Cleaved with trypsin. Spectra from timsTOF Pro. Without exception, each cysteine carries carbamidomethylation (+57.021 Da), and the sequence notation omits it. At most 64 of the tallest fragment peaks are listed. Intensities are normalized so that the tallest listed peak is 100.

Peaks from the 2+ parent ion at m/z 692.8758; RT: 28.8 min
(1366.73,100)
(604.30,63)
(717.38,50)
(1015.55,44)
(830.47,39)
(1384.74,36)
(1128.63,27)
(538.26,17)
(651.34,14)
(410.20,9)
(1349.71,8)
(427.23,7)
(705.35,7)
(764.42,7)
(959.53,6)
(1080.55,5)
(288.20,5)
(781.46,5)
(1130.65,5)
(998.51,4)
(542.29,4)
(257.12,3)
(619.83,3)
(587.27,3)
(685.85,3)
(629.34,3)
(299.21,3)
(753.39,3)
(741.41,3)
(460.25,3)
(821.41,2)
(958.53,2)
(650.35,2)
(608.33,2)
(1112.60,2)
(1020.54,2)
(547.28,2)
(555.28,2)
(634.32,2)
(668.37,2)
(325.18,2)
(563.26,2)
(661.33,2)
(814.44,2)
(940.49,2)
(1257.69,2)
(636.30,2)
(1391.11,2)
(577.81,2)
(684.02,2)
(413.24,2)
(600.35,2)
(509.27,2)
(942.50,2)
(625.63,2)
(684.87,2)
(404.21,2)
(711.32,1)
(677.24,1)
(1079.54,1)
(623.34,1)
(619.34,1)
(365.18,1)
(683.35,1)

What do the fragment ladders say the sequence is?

The 2+ precursor at m/z 692.8758 corresponds to a neutral mass of 1383.737 Da.

From a start of water plus a proton (19.018), the y ions read from the C-terminal end:
y2 288.20: +269.18 = possibly L/I + R (order not shown)
y4 460.25: +172.05 = possibly D + G (order not shown)
y5 547.28: +87.03 = S
y6 604.30: +57.02 = G
y7 717.38: +113.08 = L/I
y8 830.47: +113.09 = L/I
y9 958.53: +128.06 = Q
y10 1015.55: +57.02 = G
y11 1128.63: +113.08 = L/I
From the last y ion up to MH+: 256.11 = perhaps Q + Q

Starting from a proton (1.007), the b series reads from the N-terminus:
b2 257.12: +256.11 = perhaps Q + Q
b4 427.23: +170.11 = possibly A + V, or G + L/I (order not shown)
b5 555.28: +128.05 = Q
b6 668.37: +113.09 = L/I
b7 781.46: +113.09 = L/I

The steps fix <gap 256.11>LGQLLGS<gap 172.05><gap 269.18>, where a mass stands for residues that they leave open. Mass does not tell L from I, so L stands for either.

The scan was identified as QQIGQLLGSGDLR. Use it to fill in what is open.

QQ accounts for the 256.11 gap (calc. 256.117).
GD accounts for the 172.05 gap (calc. 172.048).
LR accounts for the 269.18 gap (calc. 269.185).
Whole peptide: calculated 1383.747 Da, measured 1383.737.

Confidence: 0.99
Peak annotations: 604.30: y6, 717.38: y7, 1015.55: y10, 830.47: y8, 1384.74: parent, 1128.63: y11, 538.26: b5-NH3, 651.34: b6-NH3, 410.20: b4-NH3, 427.23: b4, 764.42: b7-NH3, 288.20: y2, 781.46: b7, 998.51: y10-NH3, 257.12: b2, 619.83: y12-H2O(2+), 587.27: y6-NH3, 460.25: y4, 958.53: y9, 650.35: b6-H2O, 547.28: y5, 555.28: b5, 668.37: b6, 1079.54: b11-H2O